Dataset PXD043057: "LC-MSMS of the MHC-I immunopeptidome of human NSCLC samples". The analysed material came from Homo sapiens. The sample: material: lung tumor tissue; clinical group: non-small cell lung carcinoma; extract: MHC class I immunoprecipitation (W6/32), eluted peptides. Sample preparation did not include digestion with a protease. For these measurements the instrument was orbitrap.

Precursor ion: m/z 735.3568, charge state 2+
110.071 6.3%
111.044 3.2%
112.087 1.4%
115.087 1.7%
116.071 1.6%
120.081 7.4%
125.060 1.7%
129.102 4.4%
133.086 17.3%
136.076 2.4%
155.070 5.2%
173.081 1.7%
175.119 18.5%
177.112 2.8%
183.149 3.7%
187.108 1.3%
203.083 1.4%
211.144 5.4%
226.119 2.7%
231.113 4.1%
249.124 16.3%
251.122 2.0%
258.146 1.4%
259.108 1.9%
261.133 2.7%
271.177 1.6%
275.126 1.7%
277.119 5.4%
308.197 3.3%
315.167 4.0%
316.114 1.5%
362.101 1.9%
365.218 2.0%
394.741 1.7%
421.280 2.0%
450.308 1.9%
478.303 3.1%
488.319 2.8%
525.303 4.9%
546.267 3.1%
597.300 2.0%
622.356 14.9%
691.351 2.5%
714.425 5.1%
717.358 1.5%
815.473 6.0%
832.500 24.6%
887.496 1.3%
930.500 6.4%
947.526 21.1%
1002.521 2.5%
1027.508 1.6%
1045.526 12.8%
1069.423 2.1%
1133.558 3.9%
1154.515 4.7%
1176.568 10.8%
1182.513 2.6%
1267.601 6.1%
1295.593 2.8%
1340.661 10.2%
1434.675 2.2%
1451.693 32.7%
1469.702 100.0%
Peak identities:
y_1: 175.119
y_4: 488.319
y_7: 832.500
y_8: 947.526
y_10^2+: 597.300
y_11: 1340.661
b_2: 277.119
b_9: 1069.423
b_10: 1182.513
b_11: 1295.593
y_2-NH3: 271.177
y_6-NH3: 714.425
y_7-NH3: 815.473
y_8-NH3: 930.500
y_9-NH3: 1045.526
y_10-NH3: 1176.568
b_2-H2O: 259.108
a_2: 249.124
a_10: 1154.515
a_11: 1267.601
prec: 1469.702
int MDD: 362.101
imm(R-NH3): 112.087
imm(F): 120.081
Candidate sequences: {"EFMDDTSRSIIR": "secure, 99%"}
Theoretical neutral mass: 1468.6980 Da
Backbone bonds with an ion: 8 of 11
Precursor neutral mass: 1468.699 Da
Residues the ladder does not order: M3-D4, T6-R8